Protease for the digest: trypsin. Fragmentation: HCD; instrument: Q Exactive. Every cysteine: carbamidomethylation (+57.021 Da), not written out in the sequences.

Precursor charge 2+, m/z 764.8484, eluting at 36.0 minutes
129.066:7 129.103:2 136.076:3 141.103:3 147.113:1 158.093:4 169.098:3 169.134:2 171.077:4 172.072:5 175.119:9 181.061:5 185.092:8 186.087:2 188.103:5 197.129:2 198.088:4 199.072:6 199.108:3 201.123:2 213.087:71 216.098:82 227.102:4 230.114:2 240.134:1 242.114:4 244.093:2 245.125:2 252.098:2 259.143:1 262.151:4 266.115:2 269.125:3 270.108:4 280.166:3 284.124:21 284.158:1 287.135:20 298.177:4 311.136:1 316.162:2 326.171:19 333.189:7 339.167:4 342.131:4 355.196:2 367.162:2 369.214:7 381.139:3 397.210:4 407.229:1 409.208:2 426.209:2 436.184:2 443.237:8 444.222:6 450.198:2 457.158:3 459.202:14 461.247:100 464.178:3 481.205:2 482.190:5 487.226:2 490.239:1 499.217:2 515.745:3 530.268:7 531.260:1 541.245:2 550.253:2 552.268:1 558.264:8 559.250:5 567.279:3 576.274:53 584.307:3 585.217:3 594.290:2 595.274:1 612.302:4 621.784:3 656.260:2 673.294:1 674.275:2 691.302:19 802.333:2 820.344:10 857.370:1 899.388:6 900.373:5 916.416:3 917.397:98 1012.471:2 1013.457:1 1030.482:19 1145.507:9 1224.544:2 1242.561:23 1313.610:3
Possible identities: {"TNAPDLPEDN[Deamidated]QASR": "98%"}
Calculated monoisotopic mass: 1527.6801 Da
Explained intensity: 88%
Bond coverage: 12 of 13
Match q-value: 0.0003
Ions assigned: y4 = 461.247, y8 = 917.397, b2 = 216.098, PD internal = 213.087, y5 = 576.274, y11 = 1242.561, APD internal = 284.124, b3 = 287.135, PDL internal = 326.171, y9 = 1030.482, y6 = 691.302, y8++ = 459.202, y7 = 820.344, y10 = 1145.507, y1 = 175.119, y5-H2O = 558.264, PD-CO internal = 185.092, y4-H2O = 443.237, y3 = 333.189, b2-NH3 = 199.072, y4-NH3 = 444.222, y8-H2O = 899.388, y8-NH3 = 900.373, b5-NH3 = 482.190, y5-NH3 = 559.250, a2 = 188.103, y2 = 262.151, PED internal = 342.131, APDL internal = 397.210, y1-NH3 = 158.093, b3-NH3 = 270.108, b6 = 612.302, b2-H2O = 198.088, PE internal = 227.102, y9++ = 515.745, PEDN[Deamidated] internal = 457.158, AP internal = 169.098, AP-CO internal = 141.103, b3-H2O = 269.125, y11++ = 621.784, a6 = 584.307, y12 = 1313.610, PE-CO internal = 199.108, PEDN[Deamidated]Q internal = 585.217, y2-NH3 = 245.125, NA internal = 186.087, y11-H2O = 1224.544, y8-H2O++ = 450.198, b5 = 499.217, b4-NH3 = 367.162, y9-H2O = 1012.471, y7-H2O = 802.333, N[Deamidated]Q internal = 244.093, y6-NH3 = 674.275, b5-H2O = 481.205, b6-H2O = 594.290, y3-NH3 = 316.162, a3 = 259.143, y6-H2O = 673.294, b6-NH3 = 595.274, y9-NH3 = 1013.457, PDLPE internal = 552.268